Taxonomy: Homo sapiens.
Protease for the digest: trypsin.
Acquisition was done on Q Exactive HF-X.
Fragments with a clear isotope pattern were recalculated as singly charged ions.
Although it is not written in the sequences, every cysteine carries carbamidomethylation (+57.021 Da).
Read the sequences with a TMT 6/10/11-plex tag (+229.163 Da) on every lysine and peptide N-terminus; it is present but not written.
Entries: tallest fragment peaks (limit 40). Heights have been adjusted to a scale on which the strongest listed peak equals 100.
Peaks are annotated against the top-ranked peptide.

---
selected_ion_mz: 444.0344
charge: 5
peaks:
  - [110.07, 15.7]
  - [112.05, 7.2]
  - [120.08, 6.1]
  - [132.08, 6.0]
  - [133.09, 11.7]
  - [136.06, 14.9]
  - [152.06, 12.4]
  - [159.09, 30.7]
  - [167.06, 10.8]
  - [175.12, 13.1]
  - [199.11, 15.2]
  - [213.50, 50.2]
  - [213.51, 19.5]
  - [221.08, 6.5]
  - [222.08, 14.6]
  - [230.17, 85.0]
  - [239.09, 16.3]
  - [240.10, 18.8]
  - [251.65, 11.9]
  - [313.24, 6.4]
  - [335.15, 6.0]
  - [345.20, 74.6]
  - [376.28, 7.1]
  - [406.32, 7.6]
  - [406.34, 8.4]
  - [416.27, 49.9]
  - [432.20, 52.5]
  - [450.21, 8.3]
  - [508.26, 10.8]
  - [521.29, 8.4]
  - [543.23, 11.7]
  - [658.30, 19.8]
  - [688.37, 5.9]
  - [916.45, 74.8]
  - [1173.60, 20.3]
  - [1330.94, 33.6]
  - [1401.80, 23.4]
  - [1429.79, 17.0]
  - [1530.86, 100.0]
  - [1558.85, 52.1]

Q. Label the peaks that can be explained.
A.
175.12 → y1
335.15 → y2
432.20 → y3
658.30 → y5
916.45 → b5
508.26 → b6++
1558.85 → b8
543.23 → y4-H2O
450.21 → b5-NH3++
1530.86 → a8
110.07 → imm H
159.09 → imm W
230.17 → whole tag

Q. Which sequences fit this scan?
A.
  YHDRDVWKPEPCR (confidence 99%)

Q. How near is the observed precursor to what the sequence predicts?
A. Compared with the calculated m/z (444.0345), the error amounts to -0.3 ppm.

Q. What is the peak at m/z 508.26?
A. The ion observed at m/z 508.26 is b6++. It represents the first 6 residues (YHDRDV), charge 2+.